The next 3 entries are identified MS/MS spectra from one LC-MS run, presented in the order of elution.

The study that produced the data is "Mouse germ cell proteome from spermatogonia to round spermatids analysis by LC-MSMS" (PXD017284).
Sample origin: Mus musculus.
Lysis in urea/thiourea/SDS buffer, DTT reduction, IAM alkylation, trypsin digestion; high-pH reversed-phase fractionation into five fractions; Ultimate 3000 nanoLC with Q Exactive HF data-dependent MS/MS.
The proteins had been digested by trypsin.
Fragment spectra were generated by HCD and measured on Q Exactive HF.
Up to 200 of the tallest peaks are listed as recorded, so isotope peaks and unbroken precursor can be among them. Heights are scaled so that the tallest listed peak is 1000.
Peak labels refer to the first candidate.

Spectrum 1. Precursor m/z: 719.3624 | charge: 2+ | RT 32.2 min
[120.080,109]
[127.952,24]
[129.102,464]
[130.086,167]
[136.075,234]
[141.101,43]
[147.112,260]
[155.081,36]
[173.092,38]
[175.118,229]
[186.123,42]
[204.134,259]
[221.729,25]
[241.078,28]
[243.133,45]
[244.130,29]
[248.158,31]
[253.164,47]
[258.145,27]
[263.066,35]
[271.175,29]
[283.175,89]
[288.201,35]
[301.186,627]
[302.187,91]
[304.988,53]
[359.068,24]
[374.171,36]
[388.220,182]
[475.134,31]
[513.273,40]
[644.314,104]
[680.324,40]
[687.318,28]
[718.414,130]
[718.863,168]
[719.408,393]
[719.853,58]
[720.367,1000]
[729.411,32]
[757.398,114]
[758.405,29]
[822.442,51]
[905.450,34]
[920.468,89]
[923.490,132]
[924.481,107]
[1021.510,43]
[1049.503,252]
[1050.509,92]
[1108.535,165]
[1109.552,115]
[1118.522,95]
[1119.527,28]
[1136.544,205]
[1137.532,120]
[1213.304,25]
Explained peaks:
147.11,y1
204.13,y2
301.19,y3
388.22,y4
680.32,y6
513.27,b4
644.31,b5
757.40,b6
920.47,b7
1049.50,b8
1136.54,b9
129.10,y1-H2O
130.09,y1-NH3
186.12,y2-H2O
283.18,y3-H2O
253.16,b2-NH3
1118.52,b9-H2O
1021.51,a8
1108.54,a9
718.86,parent 2+
155.08,int. PG
374.17,int. EMI
136.08,Y immonium
302.19,y3 M+1
758.41,b6 M+1
1050.51,b8 M+1
1119.53,b9-H2O M+1
Interpretation: LRNEMIYESPGK via the M+1 peak
Posterior probability: 99%
Mods: none | Bonds covered: 8 of 11 | From protein: Mis18-binding protein 1 (Mis18bp1, Q80WQ8) | Protein's organism: Mus musculus | Measured neutral mass: 1436.710 Da (M+1 peak) | Residues whose order the peaks leave open: L1-E4

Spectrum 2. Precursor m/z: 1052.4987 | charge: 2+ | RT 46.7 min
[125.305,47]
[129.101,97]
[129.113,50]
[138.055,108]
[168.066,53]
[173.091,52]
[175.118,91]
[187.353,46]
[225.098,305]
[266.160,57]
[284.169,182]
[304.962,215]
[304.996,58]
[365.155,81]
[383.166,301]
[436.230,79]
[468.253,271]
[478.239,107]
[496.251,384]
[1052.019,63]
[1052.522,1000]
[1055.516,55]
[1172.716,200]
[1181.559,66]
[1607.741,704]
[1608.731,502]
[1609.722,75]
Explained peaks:
175.12,y1
436.23,y3
1607.74,y14
225.10,b2
383.17,b4
496.25,b5
365.16,b4-H2O
478.24,b5-H2O
468.25,a5
129.11,R immonium
Interpretation: HSSALPPESAQVQGYDFNR via the M+1 peak
Posterior probability: 90%
Mods: none | Bonds covered: 5 of 18 | From protein: Deoxyhypusine synthase (Dhps, Q3TXU5) | Protein's organism: Mus musculus | Measured neutral mass: 2102.983 Da (M+1 peak) | Residues whose order the peaks leave open: H1-S2, S3-A4, P6-D16, F17-N18

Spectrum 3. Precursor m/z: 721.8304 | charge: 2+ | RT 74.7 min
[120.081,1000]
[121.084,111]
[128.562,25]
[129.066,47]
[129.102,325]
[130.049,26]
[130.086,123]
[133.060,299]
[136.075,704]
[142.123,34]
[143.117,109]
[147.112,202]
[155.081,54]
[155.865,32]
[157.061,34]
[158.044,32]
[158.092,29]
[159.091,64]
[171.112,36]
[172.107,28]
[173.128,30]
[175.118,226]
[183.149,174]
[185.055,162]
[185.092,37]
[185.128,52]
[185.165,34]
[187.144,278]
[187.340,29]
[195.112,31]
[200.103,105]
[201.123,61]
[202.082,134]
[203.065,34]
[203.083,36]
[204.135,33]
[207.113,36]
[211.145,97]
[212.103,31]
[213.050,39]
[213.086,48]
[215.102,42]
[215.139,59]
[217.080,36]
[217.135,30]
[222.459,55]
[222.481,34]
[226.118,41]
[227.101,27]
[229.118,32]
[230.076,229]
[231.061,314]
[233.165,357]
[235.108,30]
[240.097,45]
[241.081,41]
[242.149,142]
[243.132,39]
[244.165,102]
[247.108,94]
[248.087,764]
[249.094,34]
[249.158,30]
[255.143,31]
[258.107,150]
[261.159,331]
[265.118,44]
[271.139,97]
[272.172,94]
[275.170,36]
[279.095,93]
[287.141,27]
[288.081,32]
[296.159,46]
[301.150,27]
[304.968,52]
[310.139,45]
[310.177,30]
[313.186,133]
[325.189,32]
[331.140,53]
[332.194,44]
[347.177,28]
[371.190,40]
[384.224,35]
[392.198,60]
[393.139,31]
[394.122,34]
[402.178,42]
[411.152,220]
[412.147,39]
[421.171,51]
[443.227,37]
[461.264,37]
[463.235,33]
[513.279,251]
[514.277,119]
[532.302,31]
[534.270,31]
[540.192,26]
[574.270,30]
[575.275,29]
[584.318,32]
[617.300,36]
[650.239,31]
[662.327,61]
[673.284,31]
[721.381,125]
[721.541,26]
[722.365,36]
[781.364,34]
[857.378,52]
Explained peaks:
133.06,y1
248.09,y2
411.15,y3
540.19,y4
261.16,b2
392.20,b3
463.24,b4
662.33,b6
230.08,y2-H2O
231.06,y2-NH3
393.14,y3-H2O
394.12,y3-NH3
650.24,y5-H2O
574.27,b5-NH3
233.17,a2
172.11,int. AQ-CO
185.13,int. AL
200.10,int. AQ
203.08,int. MA
240.10,int. QE-H2O
242.15,int. LQ
258.11,int. QE
271.14,int. AQA
279.10,int. YN[Deamidated]
313.19,int. QAL
331.14,int. MAQ
371.19,int. LQE
384.22,int. AQAL
402.18,int. MAQA
421.17,int. QEY
120.08,F immonium
136.08,Y immonium
121.08,F immonium M+1
Interpretation: LFMAQALQEYN[Deamidated]N
Posterior probability: 95%
Mods: deamidation on N11 | Bonds covered: 8 of 11 | Measured neutral mass: 1441.646 Da | Residues whose order the peaks leave open: L1-F2, Q5-A6, L7-Q8